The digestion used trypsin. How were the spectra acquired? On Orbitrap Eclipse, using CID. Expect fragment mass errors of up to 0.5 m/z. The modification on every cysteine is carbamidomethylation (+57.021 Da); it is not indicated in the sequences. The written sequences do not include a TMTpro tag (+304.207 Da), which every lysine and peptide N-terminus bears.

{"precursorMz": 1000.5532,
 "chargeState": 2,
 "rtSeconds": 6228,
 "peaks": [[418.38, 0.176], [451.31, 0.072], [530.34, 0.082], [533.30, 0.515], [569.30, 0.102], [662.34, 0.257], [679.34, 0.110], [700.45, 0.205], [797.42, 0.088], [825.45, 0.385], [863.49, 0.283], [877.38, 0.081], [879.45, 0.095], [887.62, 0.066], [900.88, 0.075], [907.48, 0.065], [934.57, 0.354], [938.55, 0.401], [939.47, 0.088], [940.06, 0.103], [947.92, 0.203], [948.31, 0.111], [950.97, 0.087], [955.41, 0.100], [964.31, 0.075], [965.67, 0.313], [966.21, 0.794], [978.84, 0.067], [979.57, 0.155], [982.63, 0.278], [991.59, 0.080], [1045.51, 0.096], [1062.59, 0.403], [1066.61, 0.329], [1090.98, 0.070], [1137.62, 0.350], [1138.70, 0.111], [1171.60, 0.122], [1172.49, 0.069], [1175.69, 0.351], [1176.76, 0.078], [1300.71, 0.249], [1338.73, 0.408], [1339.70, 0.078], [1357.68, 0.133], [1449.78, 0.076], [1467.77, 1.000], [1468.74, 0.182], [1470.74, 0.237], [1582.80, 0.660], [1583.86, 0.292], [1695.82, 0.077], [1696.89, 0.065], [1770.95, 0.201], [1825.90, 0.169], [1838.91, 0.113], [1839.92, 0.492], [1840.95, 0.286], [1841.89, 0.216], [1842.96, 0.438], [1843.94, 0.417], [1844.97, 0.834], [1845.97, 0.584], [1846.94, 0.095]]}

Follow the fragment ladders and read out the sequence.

At charge 2+, a precursor m/z of 1000.5532 gives a neutral mass of 1999.092 Da.

From a start of water plus a proton (19.018), the y ions read from the C-terminal end:
y? 530.34: +511.32 = residues left unassigned
y? 700.45: +170.11 = a gap that could be A + V, or G + L/I
y? 863.49: +163.04 = Y
y? 934.57: +71.08 = A
y? 1062.59: +128.02 = Q
y? 1175.69: +113.10 = L/I
y? 1338.73: +163.04 = Y
y? 1467.77: +129.04 = E
y? 1582.80: +115.03 = D
Intact peptide (MH+) less the final y ion: 417.30 = L/I with the terminal +304.21

b ions in order from the N-terminus, measured from a proton (1.007):
b1 418.38: +417.37 = L/I with the terminal +304.21
b2 533.30: +114.92 = D
b3 662.34: +129.04 = E
b4 825.45: +163.11 = Y
b5 938.55: +113.10 = L/I
b6 1066.61: +128.06 = Q
b7 1137.62: +71.01 = A
b8 1300.71: +163.09 = Y
b9 1357.68: +56.97 = G
b10 1470.74: +113.06 = L/I
b? 1825.90: +355.16 = residues left unassigned
From the last b ion to the whole peptide (MH+, less water): 156.19 = R

Together the steps give LDEYLQAYGL<gap 355.16>R, with each open stretch written as its mass. I and L are not distinguished.

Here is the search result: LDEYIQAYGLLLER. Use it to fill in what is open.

The gap of 355.16 is LLE, calculated 355.211.
Peptide mass: 1999.095 Da (calculated).

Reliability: very strong
Peak annotations: 418.38: b(1), 530.34: y(4), 533.30: b(2), 662.34: b(3), 700.45: y(6), 797.42: a(4), 825.45: b(4), 863.49: y(7), 934.57: y(8), 938.55: b(5), 939.47: b(5) isotope, 991.59: precursor-H2O++, 1045.51: y(9)-NH3, 1062.59: y(9), 1066.61: b(6), 1137.62: b(7), 1138.70: b(7) isotope, 1175.69: y(10), 1176.76: y(10) isotope, 1300.71: b(8), 1338.73: y(11), 1357.68: b(9), 1449.78: y(12)-H2O, 1467.77: y(12), 1468.74: y(12) isotope, 1470.74: b(10), 1582.80: y(13), 1825.90: b(13)